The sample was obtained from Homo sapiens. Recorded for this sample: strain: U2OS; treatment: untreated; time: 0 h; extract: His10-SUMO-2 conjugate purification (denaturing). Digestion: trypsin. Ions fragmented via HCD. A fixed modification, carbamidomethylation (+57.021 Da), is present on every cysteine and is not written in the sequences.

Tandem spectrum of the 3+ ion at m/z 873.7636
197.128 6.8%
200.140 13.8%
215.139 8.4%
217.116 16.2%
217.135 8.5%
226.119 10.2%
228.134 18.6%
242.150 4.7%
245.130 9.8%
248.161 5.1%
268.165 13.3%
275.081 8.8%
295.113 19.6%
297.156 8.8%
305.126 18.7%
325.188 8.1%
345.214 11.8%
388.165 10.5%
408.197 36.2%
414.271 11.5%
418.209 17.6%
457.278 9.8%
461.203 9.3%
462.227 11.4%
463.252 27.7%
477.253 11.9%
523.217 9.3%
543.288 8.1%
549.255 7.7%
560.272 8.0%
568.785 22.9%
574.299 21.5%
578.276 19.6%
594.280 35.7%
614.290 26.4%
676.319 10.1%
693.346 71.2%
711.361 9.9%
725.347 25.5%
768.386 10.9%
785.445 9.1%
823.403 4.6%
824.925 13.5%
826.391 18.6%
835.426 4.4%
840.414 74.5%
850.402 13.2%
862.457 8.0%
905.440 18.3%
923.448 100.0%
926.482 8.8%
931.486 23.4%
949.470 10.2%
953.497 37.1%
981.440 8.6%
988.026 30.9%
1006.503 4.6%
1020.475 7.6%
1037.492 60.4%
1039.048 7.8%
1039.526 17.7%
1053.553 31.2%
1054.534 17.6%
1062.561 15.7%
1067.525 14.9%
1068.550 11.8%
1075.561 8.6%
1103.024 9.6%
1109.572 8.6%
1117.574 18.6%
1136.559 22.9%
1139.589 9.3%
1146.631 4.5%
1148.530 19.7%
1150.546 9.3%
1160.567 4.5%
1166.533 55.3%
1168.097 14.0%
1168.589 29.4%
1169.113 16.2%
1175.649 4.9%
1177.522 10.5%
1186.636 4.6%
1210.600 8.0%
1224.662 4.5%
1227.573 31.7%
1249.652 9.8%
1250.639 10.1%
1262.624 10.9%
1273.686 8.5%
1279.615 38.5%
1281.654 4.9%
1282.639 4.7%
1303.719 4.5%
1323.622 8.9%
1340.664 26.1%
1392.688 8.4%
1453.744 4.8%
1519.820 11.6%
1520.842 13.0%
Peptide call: [Carbamyl]-NHIWVFINCLIENPTFDSQTK (confidence 0.99)
Modified residues: carbamylation on the N-terminus | Molecular formula: C118H175N31O35S | Monoisotopic mass: 2618.2588 Da | Cleavages seen: 16 of 20 | Protein: DNA topoisomerase 2-beta (TOP2B, Q02880) | Protein positions: 379-399 | Measured neutral mass: 2618.269 Da
Matched peaks: 200.140 = int IN-CO, 228.134 = int IN, 248.161 = y2, 275.081 = int NC, 295.113 = b2, 388.165 = int INC, 408.197 = b3, 461.203 = int PTFD, 462.227 = y8++, 463.252 = y4, 477.253 = b7++, 560.272 = y5-H2O, 578.276 = y5, 594.280 = b4, 614.290 = b9++, 676.319 = b5-NH3, 693.346 = b5, 725.347 = y6, 826.391 = y7, 840.414 = b6, 905.440 = y8-H2O, 923.448 = y8, 953.497 = b7, 1020.475 = y9-NH3, 1037.492 = y9, 1148.530 = y10-H2O, 1166.533 = y10, 1227.573 = b9, 1279.615 = y11, 1323.622 = b10-NH3, 1340.664 = b10, 1392.688 = y12, 1453.744 = b11